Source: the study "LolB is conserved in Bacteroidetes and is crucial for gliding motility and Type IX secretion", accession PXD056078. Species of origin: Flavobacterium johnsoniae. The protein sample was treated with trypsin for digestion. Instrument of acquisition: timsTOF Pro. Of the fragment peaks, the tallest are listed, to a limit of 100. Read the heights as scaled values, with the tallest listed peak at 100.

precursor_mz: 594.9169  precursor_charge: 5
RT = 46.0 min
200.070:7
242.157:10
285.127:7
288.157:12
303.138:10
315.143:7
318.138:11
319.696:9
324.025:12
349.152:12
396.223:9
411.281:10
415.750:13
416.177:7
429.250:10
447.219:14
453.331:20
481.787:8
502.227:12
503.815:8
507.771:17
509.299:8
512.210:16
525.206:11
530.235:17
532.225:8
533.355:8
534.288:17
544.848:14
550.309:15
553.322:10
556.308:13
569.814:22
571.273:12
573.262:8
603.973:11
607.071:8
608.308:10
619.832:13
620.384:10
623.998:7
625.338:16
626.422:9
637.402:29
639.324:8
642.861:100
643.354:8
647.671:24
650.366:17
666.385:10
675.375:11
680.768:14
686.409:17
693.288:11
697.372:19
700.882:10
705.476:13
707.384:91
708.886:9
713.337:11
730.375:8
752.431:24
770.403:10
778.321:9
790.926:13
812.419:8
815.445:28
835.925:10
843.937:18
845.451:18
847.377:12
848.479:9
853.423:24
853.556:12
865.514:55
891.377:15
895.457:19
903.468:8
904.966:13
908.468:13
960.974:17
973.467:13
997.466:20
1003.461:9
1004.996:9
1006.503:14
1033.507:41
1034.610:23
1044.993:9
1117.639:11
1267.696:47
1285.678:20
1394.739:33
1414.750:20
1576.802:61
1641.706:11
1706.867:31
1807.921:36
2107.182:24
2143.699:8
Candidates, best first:
#1 LKAPLNLDPAMTEYEFANHIQELGKK, 0.90
Mods: none
Calculated mass: 2969.5321 Da
Cleavages seen: 7 of 25
Source protein: Glycine dehydrogenase (decarboxylating) (gcvP, A5FMT0)
Protein positions: 44-69
Organism: Flavobacterium johnsoniae
Neutral mass: 2969.548 Da
Marked peaks:
642.861,y_11 2+
707.384,y_12 2+
1576.802,y_13
865.514,b_8
1267.696,y_11-NH3
1394.739,b_13
637.402,b_6
853.423,y_14 2+
895.457,y_15-NH3 2+
843.937,b_15 2+
960.974,y_16-NH3 2+
908.468,b_16-H2O 2+
693.288,int PAMTEY
525.206,int MTEY
620.384,b_6-NH3
770.403,b_14-H2O 2+
1044.993,y_18-NH3 2+
848.479,b_8-NH3
396.223,int APLN
1004.996,y_17 2+
481.787,b_9 2+